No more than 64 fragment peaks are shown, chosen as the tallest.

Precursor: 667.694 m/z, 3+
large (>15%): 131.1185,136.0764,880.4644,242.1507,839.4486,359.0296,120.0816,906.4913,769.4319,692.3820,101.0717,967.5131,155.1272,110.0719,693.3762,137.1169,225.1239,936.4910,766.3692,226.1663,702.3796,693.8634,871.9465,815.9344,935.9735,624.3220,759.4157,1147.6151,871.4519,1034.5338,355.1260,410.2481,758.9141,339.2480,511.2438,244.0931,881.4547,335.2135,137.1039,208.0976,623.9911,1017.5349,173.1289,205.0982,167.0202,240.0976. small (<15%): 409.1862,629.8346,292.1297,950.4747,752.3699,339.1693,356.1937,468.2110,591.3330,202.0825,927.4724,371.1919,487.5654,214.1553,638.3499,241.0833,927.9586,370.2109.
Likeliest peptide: LQENLQQLQHSTNQLAK[Label:13C(6)15N(2)] [99%]
Molecular formula: C78[13C]6H141N25[15N]2O29
Monoisotopic mass: 2000.0531 Da
Matched intensity: 51%
Bond coverage: 11 of 16
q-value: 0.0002
Protein match: Syntaxin-12 (STX12, Q86Y82)
Species: Homo sapiens
Measured neutral mass: 2000.060 Da
Order taken from the database: L1-Q2, Q7-L8, S11-Q14
Peak assignments: Q immonium at 101.0717 | H immonium at 110.0719 | y1-H2O+ at 137.1169 | y1+ at 155.1272 | a2+ at 214.1553 | b2-NH3+ at 225.1239 | y2+ at 226.1663 | b2+ at 242.1507 | int. EN at 244.0931 | y3+ at 339.2480 | int. NLQ at 356.1937 | int. LQQ at 370.2109 | b3+ at 371.1919 | b4-NH3+ at 468.2110 | y11-NH3++ at 629.8346 | y11++ at 638.3499 | y12-H2O++ at 693.3762 | y12-NH3++ at 693.8634 | y12++ at 702.3796 | y13++ at 758.9141 | y13++ 13C at 759.4157 | y7+ at 769.4319 | y14++ at 815.9344 | y15-H2O++ at 871.4519 | y15-NH3++ at 871.9465 | y15++ at 880.4644 | y8+ at 906.4913 | y16-NH3++ at 935.9735 | b8+ at 967.5131 | y9-NH3+ at 1017.5349 | y9+ at 1034.5338

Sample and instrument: Sampled organism(s): Homo sapiens. Digestion was done with trypsin. The measurements used Q Exactive as the mass spectrometer and HCD for fragmentation.